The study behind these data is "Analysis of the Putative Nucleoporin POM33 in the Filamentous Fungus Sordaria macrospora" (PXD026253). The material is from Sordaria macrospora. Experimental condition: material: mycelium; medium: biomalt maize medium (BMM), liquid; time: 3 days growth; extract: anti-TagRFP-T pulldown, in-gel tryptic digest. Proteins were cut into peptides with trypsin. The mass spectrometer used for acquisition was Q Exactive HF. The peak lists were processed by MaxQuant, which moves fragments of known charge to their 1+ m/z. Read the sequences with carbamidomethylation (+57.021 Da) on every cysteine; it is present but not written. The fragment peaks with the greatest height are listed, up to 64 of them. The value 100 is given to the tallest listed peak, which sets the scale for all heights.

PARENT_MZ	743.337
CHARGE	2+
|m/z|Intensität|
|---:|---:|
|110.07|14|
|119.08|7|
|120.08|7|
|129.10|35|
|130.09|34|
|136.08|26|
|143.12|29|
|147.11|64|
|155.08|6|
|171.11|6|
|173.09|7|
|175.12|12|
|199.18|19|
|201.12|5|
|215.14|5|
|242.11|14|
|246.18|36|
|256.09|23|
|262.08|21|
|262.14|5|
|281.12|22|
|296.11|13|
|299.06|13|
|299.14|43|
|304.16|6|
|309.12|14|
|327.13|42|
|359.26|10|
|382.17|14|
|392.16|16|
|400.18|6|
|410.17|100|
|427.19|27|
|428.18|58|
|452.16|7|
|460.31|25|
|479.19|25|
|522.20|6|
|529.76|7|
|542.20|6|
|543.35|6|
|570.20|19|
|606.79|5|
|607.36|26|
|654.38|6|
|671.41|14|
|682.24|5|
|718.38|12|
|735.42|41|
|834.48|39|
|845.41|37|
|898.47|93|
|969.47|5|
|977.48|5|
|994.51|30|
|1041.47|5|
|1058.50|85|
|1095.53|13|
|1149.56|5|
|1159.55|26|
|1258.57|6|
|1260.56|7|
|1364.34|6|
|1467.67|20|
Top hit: (pyro)-QGSATCYQM(ox)TLVK (0.99)
Share of listed intensity explained: 72%; Protein's organism: Sordaria macrospora; Precursor neutral mass: 1484.659 Da; Residues whose order the peaks leave open: Q1-S3
Matched peaks: 410.17: b5-H2O | 898.47: y7 | 1058.50: y8 | 147.11: y1 | 428.18: b5 | 299.14: a4 | 327.13: b4 | 735.42: y6 | 834.48: y7-CH4SO | 246.18: y2 | 129.10: y1-H2O | 130.09: y1-NH3 | 994.51: y8-CH4SO | 1159.55: y9 | 607.36: y5 | 136.08: Imm-Y | 460.31: y4 | 256.09: b3 | 262.08: internal-TC | 570.20: b6-H2O | 309.12: b4-H2O | 671.41: y6-CH4SO | 718.38: y6-NH3 | 359.26: y3 | 529.76: y8(2+) | 173.09: internal-AT | 452.16: internal-CYQ | 155.08: internal-AT-H2O | 400.18: a5 | 543.35: y5-CH4SO | 606.79: y10-H2O(2+) | 215.14: internal-TL | 1041.47: y8-NH3